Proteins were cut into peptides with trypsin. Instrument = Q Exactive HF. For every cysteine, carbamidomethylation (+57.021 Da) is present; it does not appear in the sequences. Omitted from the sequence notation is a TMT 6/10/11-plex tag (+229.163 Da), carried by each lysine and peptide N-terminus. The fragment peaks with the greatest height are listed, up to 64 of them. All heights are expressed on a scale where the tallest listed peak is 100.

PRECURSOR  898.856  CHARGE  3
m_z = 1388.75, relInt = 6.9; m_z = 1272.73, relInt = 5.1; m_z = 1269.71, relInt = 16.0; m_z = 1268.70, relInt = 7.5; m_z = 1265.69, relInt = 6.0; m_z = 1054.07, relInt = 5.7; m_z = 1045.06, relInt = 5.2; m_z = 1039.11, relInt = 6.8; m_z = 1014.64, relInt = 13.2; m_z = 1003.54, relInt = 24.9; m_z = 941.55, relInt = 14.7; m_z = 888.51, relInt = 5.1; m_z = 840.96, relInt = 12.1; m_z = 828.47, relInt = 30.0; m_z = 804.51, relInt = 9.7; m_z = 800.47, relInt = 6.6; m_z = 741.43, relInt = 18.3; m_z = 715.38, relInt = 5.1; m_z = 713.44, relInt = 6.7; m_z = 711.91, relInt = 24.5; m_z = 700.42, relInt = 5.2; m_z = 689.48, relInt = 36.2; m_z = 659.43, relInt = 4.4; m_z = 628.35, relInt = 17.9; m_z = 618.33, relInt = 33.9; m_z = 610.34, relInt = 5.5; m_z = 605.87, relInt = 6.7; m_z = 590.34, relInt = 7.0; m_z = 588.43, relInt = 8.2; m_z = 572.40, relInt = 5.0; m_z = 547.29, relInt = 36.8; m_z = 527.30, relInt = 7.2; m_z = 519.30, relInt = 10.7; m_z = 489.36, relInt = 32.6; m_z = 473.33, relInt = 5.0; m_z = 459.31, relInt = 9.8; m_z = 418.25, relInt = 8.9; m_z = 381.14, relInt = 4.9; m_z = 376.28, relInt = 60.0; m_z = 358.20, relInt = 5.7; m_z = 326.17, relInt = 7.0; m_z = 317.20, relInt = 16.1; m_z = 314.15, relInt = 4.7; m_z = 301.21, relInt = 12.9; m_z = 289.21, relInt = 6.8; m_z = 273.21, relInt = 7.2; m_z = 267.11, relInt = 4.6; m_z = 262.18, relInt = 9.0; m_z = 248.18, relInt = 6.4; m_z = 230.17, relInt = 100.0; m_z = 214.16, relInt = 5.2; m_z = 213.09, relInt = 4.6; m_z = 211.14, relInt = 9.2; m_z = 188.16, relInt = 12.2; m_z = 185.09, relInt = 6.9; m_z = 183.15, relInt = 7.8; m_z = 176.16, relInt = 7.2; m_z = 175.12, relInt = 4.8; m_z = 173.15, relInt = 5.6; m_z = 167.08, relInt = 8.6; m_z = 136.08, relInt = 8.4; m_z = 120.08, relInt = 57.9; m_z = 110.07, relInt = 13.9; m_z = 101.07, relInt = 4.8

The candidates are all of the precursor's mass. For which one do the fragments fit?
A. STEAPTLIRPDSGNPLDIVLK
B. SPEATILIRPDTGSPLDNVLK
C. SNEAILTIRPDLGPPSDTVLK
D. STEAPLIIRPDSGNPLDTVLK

STEAPLIIRPDSGNPLDTVLK, option D.

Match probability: 0.99
Fragment matches: internal-PL-CO 183.15, internal-PD-CO 185.09, internal-PL 211.14, internal-PD 213.09, intact tag 230.17, a1 289.21, b1 317.20, internal-PLD 326.17, y1 376.28, b2 418.25, y2 489.36, a3 519.30, b3 547.29, y3 588.43, a4 590.34, b9++ 605.87, b4 618.33, y4 689.48, b11++ 711.91, b5 715.38, a6 800.47, y5 804.51, b6 828.47, b14++ 840.96, b7 941.55, b17++ 1003.54, y7 1014.64, y17++ 1039.11, b18-H2O++ 1045.06, b18++ 1054.07, y10 1272.73